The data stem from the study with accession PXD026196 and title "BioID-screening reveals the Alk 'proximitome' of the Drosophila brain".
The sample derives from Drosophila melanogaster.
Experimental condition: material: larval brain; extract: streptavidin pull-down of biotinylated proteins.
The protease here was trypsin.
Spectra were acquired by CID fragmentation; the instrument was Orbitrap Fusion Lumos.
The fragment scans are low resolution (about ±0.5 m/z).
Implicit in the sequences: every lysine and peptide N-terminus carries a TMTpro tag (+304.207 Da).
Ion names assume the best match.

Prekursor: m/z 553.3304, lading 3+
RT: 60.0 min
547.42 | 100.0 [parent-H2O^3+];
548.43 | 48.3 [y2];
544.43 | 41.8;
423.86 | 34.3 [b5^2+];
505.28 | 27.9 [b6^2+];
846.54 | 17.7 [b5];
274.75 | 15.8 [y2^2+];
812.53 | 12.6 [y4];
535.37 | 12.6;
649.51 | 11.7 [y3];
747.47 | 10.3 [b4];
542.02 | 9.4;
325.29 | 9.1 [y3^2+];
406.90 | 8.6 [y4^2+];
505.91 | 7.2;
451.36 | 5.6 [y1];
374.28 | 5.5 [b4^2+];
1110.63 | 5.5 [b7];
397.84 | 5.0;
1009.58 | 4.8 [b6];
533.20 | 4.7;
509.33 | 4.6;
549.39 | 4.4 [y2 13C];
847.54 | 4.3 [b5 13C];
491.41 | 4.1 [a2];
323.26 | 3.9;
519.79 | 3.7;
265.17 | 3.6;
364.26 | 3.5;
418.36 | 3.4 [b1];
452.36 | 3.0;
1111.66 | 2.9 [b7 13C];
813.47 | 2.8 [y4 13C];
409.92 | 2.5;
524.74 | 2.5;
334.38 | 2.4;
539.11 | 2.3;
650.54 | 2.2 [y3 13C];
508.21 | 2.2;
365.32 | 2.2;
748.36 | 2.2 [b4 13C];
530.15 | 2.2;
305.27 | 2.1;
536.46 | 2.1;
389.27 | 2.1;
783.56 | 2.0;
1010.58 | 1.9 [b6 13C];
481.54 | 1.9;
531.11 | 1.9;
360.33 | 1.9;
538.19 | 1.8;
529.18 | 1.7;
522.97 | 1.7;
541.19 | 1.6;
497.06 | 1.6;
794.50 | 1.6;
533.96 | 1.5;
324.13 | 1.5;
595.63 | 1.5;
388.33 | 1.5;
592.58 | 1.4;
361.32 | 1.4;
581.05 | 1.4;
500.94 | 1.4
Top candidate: ITNNVYTPK
Confidence: 0.99
Chemical formula: C63[13C]14H126N14[15N]4O21
Theoretical neutral mass: 1656.9696 Da
Error: -0.1 ppm
Share of listed intensity explained: 69%
Backbone bonds with an ion: 6 of 8
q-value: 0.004
From protein: Uncharacterized protein (Dmel\CG8543, Q9VS75)
Position in protein: 83-91
Organism: Drosophila melanogaster
Precursor neutral mass: 1656.969 Da
Residues the ladder does not order: T2-N4